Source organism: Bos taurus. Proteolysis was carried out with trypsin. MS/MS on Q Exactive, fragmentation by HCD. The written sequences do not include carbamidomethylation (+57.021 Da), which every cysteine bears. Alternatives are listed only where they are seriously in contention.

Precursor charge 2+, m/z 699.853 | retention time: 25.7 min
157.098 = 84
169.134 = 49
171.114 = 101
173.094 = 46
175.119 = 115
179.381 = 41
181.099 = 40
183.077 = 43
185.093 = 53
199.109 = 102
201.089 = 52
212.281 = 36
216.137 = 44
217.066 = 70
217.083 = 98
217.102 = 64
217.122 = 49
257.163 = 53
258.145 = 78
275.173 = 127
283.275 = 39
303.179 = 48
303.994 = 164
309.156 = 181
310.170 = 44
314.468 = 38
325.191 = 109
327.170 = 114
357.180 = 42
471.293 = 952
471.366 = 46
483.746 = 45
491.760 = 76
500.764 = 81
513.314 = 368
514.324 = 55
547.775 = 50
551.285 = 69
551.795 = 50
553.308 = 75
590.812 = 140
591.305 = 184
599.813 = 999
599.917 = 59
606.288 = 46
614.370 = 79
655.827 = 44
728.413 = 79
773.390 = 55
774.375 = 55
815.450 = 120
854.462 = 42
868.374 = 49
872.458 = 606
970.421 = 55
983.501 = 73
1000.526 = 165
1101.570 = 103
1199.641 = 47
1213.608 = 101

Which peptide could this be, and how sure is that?
1) EAPTQGSNTPLQR	secure, 99%

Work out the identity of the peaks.
internal PT-CO (171.11), a2 (173.09), y1 (175.12), internal PT-H2O (181.10), b2-H2O (183.08), internal PT (199.11), b2 (201.09), y2 (303.18), internal PTQ-H2O (309.16), internal PTQ (327.17), y9-H2O 2+ (491.76), y9 2+ (500.76), y4 (513.31), y10 2+ (551.29), y11-H2O 2+ (590.81), y11-NH3 2+ (591.31), y11 2+ (599.81), y5 (614.37), y6 (728.41), y7 (815.45), y8-H2O (854.46), b9-H2O (868.37), y8 (872.46), y9-NH3 (983.50), y9 (1000.53), y10 (1101.57)

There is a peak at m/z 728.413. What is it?
The m/z 728.413 peak is y6, meaning the last 6 residues (NTPLQR), charge 1+.

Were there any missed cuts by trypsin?
No.

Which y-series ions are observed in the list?
y1, y2, y4, y5, y6, y7, y8, y9, y10 and y11.

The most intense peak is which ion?
The ion at m/z 599.813 is y11 2+, corresponding to the last 11 residues (PTQGSNTPLQR), charge 2+.